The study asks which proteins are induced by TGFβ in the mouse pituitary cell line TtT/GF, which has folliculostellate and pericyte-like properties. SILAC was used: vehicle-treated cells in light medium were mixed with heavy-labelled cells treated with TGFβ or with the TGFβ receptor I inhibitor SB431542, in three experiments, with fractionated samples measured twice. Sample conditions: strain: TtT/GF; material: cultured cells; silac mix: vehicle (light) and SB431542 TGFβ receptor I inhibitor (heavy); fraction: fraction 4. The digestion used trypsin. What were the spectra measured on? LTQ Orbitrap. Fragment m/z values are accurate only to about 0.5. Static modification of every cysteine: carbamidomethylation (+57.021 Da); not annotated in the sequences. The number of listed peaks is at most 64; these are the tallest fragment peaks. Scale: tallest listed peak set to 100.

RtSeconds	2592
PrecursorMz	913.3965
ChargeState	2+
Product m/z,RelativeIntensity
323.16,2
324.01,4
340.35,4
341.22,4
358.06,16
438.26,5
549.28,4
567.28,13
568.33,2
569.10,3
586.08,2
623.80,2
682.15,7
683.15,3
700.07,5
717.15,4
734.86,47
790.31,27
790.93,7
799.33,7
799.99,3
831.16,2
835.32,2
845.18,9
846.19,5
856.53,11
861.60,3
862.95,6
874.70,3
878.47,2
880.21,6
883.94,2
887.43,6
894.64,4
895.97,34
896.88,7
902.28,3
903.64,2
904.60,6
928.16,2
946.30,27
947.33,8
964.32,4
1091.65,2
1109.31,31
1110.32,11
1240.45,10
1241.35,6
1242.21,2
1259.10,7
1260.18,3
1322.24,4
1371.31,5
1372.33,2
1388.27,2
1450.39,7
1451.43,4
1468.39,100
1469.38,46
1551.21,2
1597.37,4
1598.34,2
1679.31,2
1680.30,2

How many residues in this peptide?
It contains 14 residues.

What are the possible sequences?
NNEPMMYTYDEYKK, 99%

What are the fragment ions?
* 358.06 = b3
* 438.26 = y3
* 549.28 = y4-18
* 567.28 = y4
* 568.33 = y4 iso1
* 569.10 = b5-17
* 586.08 = b5
* 682.15 = y5
* 683.15 = y5 iso1
* 700.07 = b6-17
* 717.15 = b6
* 734.86 = y11^2
* 790.31 = y12-18^2
* 799.33 = y12^2
* 845.18 = y6
* 846.19 = y6 iso1
* 856.53 = y13^2
* 880.21 = b7
* 946.30 = y7
* 947.33 = y7 iso1
* 964.32 = b8-17
* 1109.31 = y8
* 1110.32 = y8 iso1
* 1240.45 = y9
* 1388.27 = b11
* 1450.39 = y11-18
* 1468.39 = y11
* 1469.38 = y11 iso1

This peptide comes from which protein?
Collagen alpha-1(VIII) chain (Col8a1, Q00780), residues 681 to 694.

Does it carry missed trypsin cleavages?
Missed cleavage count: 1; located after K13.